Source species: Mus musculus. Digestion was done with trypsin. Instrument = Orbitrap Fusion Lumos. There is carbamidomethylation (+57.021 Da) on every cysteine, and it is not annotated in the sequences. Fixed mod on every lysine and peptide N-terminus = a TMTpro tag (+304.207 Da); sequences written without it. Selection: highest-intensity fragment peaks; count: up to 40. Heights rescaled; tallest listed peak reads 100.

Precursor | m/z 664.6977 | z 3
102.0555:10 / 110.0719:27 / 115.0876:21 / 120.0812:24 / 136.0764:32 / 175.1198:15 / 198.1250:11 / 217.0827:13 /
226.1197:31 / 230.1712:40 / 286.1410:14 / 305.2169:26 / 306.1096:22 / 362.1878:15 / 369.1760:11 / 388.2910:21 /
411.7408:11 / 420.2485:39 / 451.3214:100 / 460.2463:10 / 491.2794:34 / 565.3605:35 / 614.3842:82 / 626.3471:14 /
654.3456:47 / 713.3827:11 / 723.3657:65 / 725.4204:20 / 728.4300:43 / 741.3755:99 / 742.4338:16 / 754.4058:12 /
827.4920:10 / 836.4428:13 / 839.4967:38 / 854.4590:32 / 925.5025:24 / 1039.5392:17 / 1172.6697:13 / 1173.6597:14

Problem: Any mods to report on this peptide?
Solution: Nope.

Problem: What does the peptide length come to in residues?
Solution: 12 residues in total.

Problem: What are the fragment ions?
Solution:
451.32  y1 +K
614.38  y2 +Y
839.50  y4 +PQ
491.28  b2 +DA
654.35  b3 +Y
741.38  b4 +S
854.46  b5 +L
925.50  b6 +A
1039.54  b7 +N
725.42  y3-NH3
411.74  y4-NH3 2+
723.37  b4-H2O
836.44  b5-H2O
713.38  a4
198.13  int. PQ-CO
226.12  int. PQ
136.08  imm Y
305.22  whole tag

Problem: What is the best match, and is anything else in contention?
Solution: DAYSLANNPQYK
Estimated confidence: 99%

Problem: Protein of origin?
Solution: Calpain-7 (Capn7, Q9R1S8), residues 562 to 573.

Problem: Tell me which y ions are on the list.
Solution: y1, y2 and y4.

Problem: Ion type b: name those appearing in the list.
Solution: b2, b3, b4, b5, b6 and b7.